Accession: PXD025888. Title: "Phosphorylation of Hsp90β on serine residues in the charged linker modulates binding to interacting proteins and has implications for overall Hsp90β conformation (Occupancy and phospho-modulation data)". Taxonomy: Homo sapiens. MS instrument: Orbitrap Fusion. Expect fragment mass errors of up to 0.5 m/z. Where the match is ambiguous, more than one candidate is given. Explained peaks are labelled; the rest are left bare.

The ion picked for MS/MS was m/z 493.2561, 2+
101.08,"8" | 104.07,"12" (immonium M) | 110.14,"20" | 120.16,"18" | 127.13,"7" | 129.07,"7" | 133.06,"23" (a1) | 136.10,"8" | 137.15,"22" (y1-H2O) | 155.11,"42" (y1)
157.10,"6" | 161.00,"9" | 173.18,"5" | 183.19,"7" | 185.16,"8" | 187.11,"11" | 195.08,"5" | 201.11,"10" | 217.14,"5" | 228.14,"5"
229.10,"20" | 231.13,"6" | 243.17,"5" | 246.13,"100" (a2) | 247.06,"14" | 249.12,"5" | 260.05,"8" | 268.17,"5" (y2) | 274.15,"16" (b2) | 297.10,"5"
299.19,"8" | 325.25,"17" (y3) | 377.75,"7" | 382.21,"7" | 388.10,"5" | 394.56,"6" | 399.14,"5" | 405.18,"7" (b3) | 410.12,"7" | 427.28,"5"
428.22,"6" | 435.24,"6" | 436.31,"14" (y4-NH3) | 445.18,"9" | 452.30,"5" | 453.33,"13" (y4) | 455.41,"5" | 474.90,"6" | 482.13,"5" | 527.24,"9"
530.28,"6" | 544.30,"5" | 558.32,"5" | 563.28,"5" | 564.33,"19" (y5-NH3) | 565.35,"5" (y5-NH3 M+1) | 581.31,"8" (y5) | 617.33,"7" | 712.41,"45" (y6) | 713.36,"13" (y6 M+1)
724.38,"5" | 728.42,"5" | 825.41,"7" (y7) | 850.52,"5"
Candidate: C(cam)LMQQGIK(+8)
Assignment confidence: 0.99
PTMs: carbamidomethylation on C1 and a heavy SILAC label on K8; Molecular formula: C34[13C]6H72N10[15N]2O12S2; Precursor error: +0.0 ppm; Explained intensity: 52%; Organism: Homo sapiens; Precursor neutral mass: 984.498 Da